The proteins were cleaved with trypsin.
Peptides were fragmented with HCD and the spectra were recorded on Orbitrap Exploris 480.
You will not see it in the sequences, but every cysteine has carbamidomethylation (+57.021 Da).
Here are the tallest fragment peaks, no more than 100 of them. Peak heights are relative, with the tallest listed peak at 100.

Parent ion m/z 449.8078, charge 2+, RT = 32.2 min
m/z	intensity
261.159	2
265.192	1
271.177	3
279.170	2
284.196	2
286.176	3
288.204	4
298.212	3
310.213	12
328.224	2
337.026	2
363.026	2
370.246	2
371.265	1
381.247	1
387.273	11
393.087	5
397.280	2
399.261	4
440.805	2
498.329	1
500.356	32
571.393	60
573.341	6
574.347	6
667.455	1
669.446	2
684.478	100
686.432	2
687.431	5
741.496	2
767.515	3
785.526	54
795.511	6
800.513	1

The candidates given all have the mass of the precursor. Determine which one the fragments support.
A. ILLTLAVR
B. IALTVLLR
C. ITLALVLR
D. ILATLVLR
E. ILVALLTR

The answer is C, ITLALVLR.

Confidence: 0.99
Identified fragments:
- y_2-NH3, 271.177
- internal ALV, 284.196
- internal TLA, 286.176
- y_2, 288.204
- internal LAL, 298.212
- b_3-H2O, 310.213
- b_3, 328.224
- y_3-NH3, 370.246
- a_4, 371.265
- b_4-H2O, 381.247
- y_3, 387.273
- internal LALV, 397.280
- b_4, 399.261
- prec-H2O++, 440.805
- y_4, 500.356
- y_5, 571.393
- y_6-NH3, 667.455
- y_6, 684.478
- y_7-H2O, 767.515
- y_7, 785.526